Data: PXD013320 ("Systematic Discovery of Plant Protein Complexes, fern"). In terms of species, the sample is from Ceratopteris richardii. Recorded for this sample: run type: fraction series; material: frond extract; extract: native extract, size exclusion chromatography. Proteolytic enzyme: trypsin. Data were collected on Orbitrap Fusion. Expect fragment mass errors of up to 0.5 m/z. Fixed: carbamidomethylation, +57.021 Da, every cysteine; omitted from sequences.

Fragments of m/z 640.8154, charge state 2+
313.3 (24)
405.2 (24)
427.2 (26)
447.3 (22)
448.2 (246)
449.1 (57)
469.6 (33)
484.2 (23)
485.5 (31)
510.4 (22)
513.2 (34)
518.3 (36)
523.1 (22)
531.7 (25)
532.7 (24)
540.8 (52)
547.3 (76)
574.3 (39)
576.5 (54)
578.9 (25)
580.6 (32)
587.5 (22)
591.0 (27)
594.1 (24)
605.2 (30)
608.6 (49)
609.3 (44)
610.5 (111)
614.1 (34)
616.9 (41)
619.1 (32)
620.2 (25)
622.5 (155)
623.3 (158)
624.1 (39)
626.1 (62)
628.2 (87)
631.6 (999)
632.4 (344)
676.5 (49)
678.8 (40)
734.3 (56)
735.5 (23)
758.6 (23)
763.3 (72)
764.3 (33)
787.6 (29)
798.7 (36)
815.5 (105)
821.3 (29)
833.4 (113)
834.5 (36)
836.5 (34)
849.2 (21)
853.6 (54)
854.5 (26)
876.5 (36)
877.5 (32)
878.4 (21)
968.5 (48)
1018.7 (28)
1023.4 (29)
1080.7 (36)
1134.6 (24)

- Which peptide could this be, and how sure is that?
  #1 SIGM[Oxidation]ISEVPGM[Oxidation]K, 0.98

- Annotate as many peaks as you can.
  {"631.6": "p-H2O++", "448.2": "y4+", "833.4": "b8+", "815.5": "b8-H2O+", "547.3": "y5+", "763.3": "y7+", "449.1": "y4+ isotope", "734.3": "b7+", "834.5": "b8+ isotope", "518.3": "b5+", "764.3": "y7+ isotope", "605.2": "b6+", "405.2": "b4+", "1134.6": "b11+", "735.5": "b7+ isotope"}

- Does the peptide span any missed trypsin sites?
  Missed sites: 0.